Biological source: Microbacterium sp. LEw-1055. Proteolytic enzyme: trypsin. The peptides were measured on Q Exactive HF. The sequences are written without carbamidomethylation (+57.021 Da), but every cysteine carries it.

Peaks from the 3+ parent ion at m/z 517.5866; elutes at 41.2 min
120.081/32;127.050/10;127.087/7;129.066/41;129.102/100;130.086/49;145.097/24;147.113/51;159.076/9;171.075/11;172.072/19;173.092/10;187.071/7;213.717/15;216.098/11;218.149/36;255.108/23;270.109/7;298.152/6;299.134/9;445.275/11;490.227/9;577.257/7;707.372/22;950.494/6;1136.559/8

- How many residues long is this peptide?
  Peptide length = 15 residues.

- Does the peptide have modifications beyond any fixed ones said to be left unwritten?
  Nope.

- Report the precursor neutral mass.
  Take the m/z, subtract 1.00728, multiply what remains by 3, and you get 1549.738 Da.

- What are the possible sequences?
  AGNTADADKFDNLAK (confident, 99%)

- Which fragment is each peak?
  - 120.08: Imm-F
- 129.07: b2
- 129.10: y1-18
- 130.09: y1-17
- 145.10: int. TA-28
- 147.11: y1
- 159.08: int. AD-28
- 172.07: int. GN
- 173.09: int. TA
- 187.07: int. AD
- 216.10: int. NT
- 218.15: y2
- 445.28: y4
- 490.23: int. FDNL
- 707.37: y6
- 950.49: y8
- 1136.56: y10

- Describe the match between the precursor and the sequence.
  Compared with the calculated m/z (517.5864), the error amounts to +0.5 ppm.

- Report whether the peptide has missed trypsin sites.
  The peptide has 1, after K9.

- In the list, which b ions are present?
  b2.

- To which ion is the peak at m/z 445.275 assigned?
  For m/z 445.275, the assignment is y4: the last 4 residues (NLAK), charge 1+.